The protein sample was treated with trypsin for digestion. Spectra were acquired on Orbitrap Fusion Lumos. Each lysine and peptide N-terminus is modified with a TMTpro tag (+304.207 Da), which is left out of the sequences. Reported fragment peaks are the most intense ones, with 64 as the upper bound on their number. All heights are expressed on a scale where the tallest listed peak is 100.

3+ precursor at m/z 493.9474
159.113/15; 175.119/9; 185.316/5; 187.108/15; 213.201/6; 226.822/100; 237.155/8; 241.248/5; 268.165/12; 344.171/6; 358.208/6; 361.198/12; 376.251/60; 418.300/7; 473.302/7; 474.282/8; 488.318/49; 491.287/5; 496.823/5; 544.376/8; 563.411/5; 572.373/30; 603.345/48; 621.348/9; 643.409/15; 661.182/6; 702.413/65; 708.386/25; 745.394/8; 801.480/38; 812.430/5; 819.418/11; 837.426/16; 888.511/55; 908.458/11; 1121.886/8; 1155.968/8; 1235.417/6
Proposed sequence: APVAESFIWR
Match confidence: 99%
Modifications: only the fixed ones
Chemical formula: C64[13C]7H107N15[15N]2O17
Calculated monoisotopic mass: 1478.8206 Da
Intensity explained: 33%
Backbone bonds with an ion: 9 of 9
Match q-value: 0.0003
Order not shown by the fragments: none
Fragment assignments:
175.119  y1
361.198  y2
474.282  y3
621.348  y4
708.386  y5
837.426  y6
908.458  y7
376.251  b1
473.302  b2
572.373  b3
643.409  b4
344.171  y2-NH3
819.418  y6-H2O
544.376  a3
268.165  internal PVA